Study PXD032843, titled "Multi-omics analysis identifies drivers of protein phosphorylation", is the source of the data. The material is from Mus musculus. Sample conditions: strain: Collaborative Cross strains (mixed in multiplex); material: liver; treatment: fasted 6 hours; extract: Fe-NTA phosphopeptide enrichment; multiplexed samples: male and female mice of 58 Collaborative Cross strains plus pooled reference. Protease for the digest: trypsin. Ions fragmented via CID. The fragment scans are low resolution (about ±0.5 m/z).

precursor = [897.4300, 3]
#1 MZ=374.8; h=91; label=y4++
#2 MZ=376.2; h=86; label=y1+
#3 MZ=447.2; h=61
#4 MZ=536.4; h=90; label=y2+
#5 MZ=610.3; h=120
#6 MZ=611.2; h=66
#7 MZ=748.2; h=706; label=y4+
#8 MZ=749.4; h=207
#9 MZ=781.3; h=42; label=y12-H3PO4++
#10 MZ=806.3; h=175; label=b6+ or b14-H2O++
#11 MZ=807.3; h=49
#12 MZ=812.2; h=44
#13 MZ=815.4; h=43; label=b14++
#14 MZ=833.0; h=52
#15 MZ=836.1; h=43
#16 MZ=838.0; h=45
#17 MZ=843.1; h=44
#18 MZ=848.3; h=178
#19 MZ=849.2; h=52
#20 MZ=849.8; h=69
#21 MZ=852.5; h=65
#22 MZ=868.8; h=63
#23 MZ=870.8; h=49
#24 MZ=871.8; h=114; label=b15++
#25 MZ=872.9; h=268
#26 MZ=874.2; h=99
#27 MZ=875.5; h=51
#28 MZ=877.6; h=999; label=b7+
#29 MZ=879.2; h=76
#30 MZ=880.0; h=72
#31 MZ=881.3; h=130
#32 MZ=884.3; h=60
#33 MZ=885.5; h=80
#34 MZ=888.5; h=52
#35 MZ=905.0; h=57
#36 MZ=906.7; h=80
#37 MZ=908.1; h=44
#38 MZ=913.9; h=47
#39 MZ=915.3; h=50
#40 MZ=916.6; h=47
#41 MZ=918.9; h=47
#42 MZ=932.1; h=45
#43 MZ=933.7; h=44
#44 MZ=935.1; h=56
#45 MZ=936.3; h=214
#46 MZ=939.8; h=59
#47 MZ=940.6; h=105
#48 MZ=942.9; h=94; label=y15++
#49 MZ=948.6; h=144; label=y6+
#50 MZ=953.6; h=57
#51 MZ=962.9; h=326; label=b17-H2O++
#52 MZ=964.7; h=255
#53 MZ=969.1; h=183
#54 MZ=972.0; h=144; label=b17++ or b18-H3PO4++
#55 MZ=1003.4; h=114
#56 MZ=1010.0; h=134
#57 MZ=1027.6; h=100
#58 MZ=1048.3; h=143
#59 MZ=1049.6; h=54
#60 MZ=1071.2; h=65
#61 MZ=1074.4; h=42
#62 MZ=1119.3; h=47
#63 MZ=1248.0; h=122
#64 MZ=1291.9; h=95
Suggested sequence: [TMT6plex]-GGDYALAPGSQTS[Phospho]DLSLPDC[Carbamidomethyl]K[TMT6plex] - low, 45%; else [TMT6plex]-GGDYALAPGS[Phospho]QTSDLSLPDC[Carbamidomethyl]K[TMT6plex] - very low, 30%; else [TMT6plex]-GGDYALAPGSQT[Phospho]SDLSLPDC[Carbamidomethyl]K[TMT6plex] - very low, 15%